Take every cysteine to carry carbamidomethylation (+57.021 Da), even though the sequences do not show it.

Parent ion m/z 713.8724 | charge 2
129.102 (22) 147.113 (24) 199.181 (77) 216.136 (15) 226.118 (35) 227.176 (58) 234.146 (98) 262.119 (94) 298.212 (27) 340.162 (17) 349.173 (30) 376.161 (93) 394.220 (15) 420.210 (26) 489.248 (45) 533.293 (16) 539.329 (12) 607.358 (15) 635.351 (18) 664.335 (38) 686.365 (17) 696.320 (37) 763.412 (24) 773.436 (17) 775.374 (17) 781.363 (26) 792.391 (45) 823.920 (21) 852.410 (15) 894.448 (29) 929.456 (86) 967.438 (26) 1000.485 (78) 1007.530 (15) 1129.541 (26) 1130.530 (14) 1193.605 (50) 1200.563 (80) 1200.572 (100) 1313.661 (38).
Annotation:
* 129.10 = y1-H2O
* 147.11 = y1
* 199.18 = a2
* 216.14 = y2-H2O
* 227.18 = b2
* 234.15 = y2
* 298.21 = b3
* 349.17 = y3
* 420.21 = y4
* 533.29 = y5
* 607.36 = a6
* 635.35 = b6
* 664.34 = y6
* 763.41 = b7
* 775.37 = y7-NH3
* 792.39 = y7
* 894.45 = b8
* 929.46 = y8
* 1000.49 = y9
* 1007.53 = b9
* 1129.54 = y10
* 1193.61 = b11
* 1200.57 = y11
* 1313.66 = y12
Matches:
- LLAEAHQMLADSK, probability 0.99
Precursor mass error: +1.2 ppm | Intensity explained: 63% | Cleavages seen: 12 of 12 | Precursor neutral mass: 1425.730 Da | Residues whose order the peaks leave open: none

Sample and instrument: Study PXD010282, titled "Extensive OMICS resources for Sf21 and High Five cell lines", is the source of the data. Species in the dataset: Spodoptera frugiperda and Trichoplusia ni. Sample conditions: strain: High Five; material: cells; extract: tryptic peptides, high pH reversed-phase prefractionated; method: MaxQuant Andromeda peak list, HCD FTMS. Digestion of the proteins employed trypsin. Processing: isotope clusters collapsed and converted to charge 1; other peaks left as measured.